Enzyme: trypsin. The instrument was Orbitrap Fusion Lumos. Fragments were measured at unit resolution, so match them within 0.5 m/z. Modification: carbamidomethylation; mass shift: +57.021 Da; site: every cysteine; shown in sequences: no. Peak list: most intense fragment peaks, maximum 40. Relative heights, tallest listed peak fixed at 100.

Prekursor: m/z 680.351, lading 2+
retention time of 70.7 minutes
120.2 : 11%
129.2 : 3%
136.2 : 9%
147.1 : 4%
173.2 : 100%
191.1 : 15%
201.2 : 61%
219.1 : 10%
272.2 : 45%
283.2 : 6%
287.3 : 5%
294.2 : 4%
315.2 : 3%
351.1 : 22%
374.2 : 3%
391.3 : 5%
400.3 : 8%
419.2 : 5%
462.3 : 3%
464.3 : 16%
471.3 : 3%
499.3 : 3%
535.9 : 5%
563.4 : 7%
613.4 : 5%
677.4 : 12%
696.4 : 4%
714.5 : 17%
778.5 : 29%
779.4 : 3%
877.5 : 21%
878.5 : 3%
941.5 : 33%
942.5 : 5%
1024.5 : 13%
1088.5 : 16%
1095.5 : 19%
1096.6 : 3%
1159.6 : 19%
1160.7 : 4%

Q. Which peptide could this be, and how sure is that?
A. SIAFYTNVLGM[+15.9949]K
Assignment confidence: 99%
Could also be: none in contention

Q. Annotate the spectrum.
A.
120.2 F immonium
129.2 y1-H2O
136.2 Y immonium
147.1 y1
173.2 a2
201.2 b2
272.2 b3
294.2 y2
351.1 y3
391.3 a4
419.2 b4
462.3 y8-H2O++
464.3 y4
471.3 y8++
535.9 y9-H2O++
563.4 y5
677.4 y6
778.5 y7
941.5 y8
942.5 y8 isotope
1088.5 y9
1159.6 y10
1160.7 y10 isotope

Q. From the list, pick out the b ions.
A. b2, b3 and b4.

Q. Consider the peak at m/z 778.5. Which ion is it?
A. What appears at m/z 778.5 is y7, namely the last 7 residues (TNVLGMK), charge 1+.

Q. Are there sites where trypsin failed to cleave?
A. None were missed.